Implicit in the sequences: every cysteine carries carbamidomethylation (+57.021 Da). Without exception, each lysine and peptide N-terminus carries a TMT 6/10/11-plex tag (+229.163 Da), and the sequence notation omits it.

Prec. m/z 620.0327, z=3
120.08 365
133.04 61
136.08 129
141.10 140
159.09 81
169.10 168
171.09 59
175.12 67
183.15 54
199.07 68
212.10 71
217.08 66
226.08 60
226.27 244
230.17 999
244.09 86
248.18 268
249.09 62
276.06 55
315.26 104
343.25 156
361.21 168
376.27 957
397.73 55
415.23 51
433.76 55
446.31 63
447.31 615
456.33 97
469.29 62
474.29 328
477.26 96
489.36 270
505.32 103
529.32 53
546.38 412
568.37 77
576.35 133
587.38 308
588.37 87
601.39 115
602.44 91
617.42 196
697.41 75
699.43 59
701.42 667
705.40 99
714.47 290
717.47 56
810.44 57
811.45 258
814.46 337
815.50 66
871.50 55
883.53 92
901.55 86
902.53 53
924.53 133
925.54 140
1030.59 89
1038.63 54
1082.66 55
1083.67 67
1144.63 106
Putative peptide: MLLNLSENPAVAK
P(correct): 99%
Other candidates: none found
Monoisotopic mass: 1857.0800 Da
Matched intensity: 54%
Bonds covered: 9 of 12
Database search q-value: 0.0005
Measured neutral mass: 1857.076 Da
Peak assignments: 376.27 -> y1, 447.31 -> y2, 546.38 -> y3, 617.42 -> y4, 714.47 -> y5, 361.21 -> b1, 474.29 -> b2, 587.38 -> b3, 701.42 -> b4, 1144.63 -> b8, 883.53 -> b6-18, 141.10 -> int. PA-28, 169.10 -> int. PA, 199.07 -> int. SE-18, 212.10 -> int. NP, 217.08 -> int. SE, 226.08 -> int. EN-18, 244.09 -> int. EN, 230.17 -> intact tag

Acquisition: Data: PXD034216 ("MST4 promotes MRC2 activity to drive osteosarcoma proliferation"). In terms of species, the sample is from Homo sapiens. Recorded for this sample: strain: SaOS-2; material: osteosarcoma cells; tmt mix: MST4 overexpression and empty vector control, three replicates each. Digestion was done with trypsin. Instrument and fragmentation method: Orbitrap Fusion, HCD.